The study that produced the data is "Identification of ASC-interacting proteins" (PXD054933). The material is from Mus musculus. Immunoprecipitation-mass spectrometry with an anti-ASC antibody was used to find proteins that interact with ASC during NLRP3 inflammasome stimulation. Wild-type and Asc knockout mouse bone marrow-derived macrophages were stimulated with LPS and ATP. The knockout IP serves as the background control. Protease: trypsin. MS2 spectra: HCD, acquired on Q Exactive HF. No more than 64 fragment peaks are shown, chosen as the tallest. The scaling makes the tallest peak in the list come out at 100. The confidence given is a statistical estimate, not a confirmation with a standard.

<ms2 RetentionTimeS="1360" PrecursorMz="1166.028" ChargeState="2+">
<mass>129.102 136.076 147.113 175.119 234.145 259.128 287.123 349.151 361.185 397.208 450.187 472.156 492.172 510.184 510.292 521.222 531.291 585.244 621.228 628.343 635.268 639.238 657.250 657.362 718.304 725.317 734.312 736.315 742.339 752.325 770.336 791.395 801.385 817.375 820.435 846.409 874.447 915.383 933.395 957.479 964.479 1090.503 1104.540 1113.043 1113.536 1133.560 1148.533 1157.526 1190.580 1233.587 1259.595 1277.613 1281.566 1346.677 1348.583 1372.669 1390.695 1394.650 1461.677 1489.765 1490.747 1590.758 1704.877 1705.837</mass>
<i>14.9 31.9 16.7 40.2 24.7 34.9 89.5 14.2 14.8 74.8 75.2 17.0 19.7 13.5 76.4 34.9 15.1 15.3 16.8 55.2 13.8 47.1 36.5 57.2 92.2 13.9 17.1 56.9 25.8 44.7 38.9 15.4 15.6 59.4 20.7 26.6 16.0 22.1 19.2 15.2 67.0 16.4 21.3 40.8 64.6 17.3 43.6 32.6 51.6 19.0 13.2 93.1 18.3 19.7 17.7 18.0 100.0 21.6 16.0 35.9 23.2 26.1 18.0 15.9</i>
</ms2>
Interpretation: M(ox)QQNIQE(-h2o)LEEQLEEEESAR
Estimated probability: 35%
Alternatives: none close
What each peak is:
175.12 y1
1090.50 y9
1157.53 prec-NH3 2+
1348.58 y11
1461.68 y12